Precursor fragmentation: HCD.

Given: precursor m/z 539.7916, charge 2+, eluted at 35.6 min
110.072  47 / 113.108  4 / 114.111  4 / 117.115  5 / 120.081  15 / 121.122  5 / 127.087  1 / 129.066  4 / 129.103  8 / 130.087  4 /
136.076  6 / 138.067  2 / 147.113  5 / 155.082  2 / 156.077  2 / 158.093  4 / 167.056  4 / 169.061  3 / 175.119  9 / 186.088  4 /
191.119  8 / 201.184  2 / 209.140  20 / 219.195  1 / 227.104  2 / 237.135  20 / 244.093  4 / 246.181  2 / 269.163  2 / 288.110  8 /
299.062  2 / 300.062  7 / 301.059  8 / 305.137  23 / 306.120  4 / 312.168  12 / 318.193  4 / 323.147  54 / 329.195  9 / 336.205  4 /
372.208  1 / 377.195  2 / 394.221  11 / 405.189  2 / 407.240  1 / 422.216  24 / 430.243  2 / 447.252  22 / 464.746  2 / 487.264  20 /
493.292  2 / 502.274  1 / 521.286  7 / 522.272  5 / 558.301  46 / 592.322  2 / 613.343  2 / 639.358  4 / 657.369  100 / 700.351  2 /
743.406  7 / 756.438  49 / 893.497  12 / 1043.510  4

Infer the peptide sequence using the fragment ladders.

A neutral mass of 1077.569 Da follows from the precursor at m/z 539.7916 with charge 2+.

The y ladder begins at 19.018 (water plus a proton) and is read from the C-terminus:
y1 175.119: +156.101 = R
y3 329.195: +154.076 = tentatively G + P, order unknown
y4 430.243: +101.048 = T
y5 487.264: +57.021 = G
y6 558.301: +71.037 = A
y7 657.369: +99.068 = V
y8 756.438: +99.069 = V
y9 893.497: +137.059 = H
Mass difference, last y ion to MH+: 185.08 = tentatively A + N, or G + Q, order unknown

b-ion ladder, read starting at the N-terminus, from a single proton (1.007):
b2 186.088: +185.081 = tentatively A + N, or G + Q, order unknown
b3 323.147: +137.059 = H
b4 422.216: +99.069 = V
b5 521.286: +99.070 = V
b6 592.322: +71.036 = A

Partial sequence: [gap 185.081]HVVAGT[gap 154.076]R.

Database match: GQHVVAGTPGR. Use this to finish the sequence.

185.081 Da is GQ, whose residues add up to 185.080.
154.076 Da is PG, whose residues add up to 154.074.
The peptide's calculated mass is 1077.568 Da.

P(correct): 99%
Assigned peaks:
ion	m/z
imm. H	110.072
internal PG-CO	127.087
internal AG	129.066
internal PG	155.082
a2	158.093
b2-NH3	169.061
y1	175.119
b2	186.088
internal HV-CO	209.140
internal HV	237.135
b3-H2O	305.137
b3-NH3	306.120
y3-NH3	312.168
b3	323.147
y3	329.195
internal HVV	336.205
a4	394.221
b4-NH3	405.189
internal HVVA	407.240
b4	422.216
y4	430.243
y9²⁺	447.252
y5	487.264
a5	493.292
y10-H2O²⁺	502.274
b5	521.286
y6	558.301
b6	592.322
y7-H2O	639.358
y7	657.369
y8	756.438
y9	893.497